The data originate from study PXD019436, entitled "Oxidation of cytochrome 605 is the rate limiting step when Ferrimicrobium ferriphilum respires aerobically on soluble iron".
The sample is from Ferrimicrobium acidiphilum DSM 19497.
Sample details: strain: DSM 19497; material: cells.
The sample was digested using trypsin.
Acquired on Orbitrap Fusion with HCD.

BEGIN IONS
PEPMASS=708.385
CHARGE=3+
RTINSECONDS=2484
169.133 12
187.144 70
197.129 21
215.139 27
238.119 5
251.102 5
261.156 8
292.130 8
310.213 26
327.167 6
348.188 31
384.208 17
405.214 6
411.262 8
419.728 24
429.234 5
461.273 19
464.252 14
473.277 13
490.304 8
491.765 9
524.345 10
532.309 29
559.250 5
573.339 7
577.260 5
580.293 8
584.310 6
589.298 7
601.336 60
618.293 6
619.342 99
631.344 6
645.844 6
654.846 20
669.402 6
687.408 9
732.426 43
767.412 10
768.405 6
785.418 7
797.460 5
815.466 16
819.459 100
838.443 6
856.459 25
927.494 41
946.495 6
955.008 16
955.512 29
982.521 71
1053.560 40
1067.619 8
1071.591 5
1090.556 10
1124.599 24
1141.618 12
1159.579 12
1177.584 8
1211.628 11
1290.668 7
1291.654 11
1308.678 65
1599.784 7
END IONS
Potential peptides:
1) TLPVIYQPSAAYSISAISNK, probability 0.99
Mods: none
Chemical formula: C97H155N23O30
Monoisotopic mass: 2122.1310 Da
Intensity explained: 78%
Backbone bonds with an ion: 16 of 19
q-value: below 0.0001
Protein match: Bacterial extracellular solute-binding protein (FEAC_09250, A0A0D8FVB3)
Matched peaks: 187.144 (a2), 197.129 (b2-18), 215.139 (b2), 251.102 (internal-YS), 261.156 (y2), 292.130 (internal-YQ), 310.213 (internal-LPV), 327.167 (internal-PSAA), 348.188 (y3), 405.214 (internal-IYQ), 411.262 (b4), 461.273 (y4), 473.277 (internal-PVIY), 491.765 (y9^2+), 524.345 (b5), 532.309 (y5), 577.260 (internal-PSAAYS), 601.336 (y6-18), 619.342 (y6), 645.844 (y13-18^2+), 654.846 (y13^2+), 669.402 (b6-18), 687.408 (b6), 732.426 (y7), 797.460 (b7-18), 815.466 (b7), 819.459 (y8), 946.495 (y18-17^2+), 955.008 (y18^2+), 955.512 (y18^2+ isotope), 982.521 (y9), 1053.560 (y10), 1124.599 (y11), 1141.618 (b11), 1211.628 (y12), 1290.668 (y13-18), 1291.654 (y13-17), 1308.678 (y13)